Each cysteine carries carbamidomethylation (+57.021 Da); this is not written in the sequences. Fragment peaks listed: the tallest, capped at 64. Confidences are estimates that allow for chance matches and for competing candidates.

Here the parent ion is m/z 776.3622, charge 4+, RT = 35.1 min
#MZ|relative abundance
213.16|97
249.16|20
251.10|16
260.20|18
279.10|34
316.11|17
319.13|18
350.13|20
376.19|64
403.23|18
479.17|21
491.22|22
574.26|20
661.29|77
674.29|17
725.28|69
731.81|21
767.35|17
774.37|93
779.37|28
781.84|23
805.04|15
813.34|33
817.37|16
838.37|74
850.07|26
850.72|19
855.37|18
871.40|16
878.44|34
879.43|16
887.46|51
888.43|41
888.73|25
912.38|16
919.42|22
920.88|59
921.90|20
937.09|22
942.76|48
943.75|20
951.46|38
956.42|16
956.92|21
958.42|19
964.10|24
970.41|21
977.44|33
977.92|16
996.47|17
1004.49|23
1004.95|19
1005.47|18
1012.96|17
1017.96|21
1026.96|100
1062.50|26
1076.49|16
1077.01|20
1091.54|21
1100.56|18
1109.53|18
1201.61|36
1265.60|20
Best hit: VLYDAEISQIHQSVTDTNVILSM[+15.9949]DNSR + a calcium ion in place of two protons (+37.947 Da) (site open)
Reliability: 0.40
Also possible: n/a
Neutral mass: 3101.420 Da
Fragment ions: 376.19 y3; 491.22 y4; 725.28 y6; 838.37 y7; 951.46 y8; 1265.60 y11; 871.40 y23 3+; 964.10 y25 3+; 213.16 b2; 919.42 b16 2+; 1026.96 b18 2+; 1076.49 b19 2+; 574.26 y5-CH4SO; 661.29 y6-CH4SO; 774.37 y7-CH4SO; 1100.56 y10-CH4SO; 1201.61 y11-CH4SO; 1017.96 b18-H2O 2+; 316.11 int. DAE; 350.13 int. YDA; 479.17 int. YDAE

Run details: Origin (species): Plasmodium falciparum D10. Saponin-isolated asynchronous erythrocytic parasites lysed; anti-HA immunoprecipitation with protein A/G magnetic beads; eluate briefly run into SDS-PAGE, in-gel trypsin digestion, C18 ZipTip desalting; LC-MS/MS on Q Exactive HF with HCD. Experimental condition: strain: D10; material: asexual erythrocytic stage parasites (saponin-isolated); treatment: anti-HA immunoprecipitation; medium: RPMI1640-albumax in human erythrocytes; time: asynchronous culture; extract: anti-HA immunoprecipitate, in-gel trypsin digest. Proteins were cut into peptides with trypsin. Recorded with HCD fragmentation (instrument: Q Exactive HF).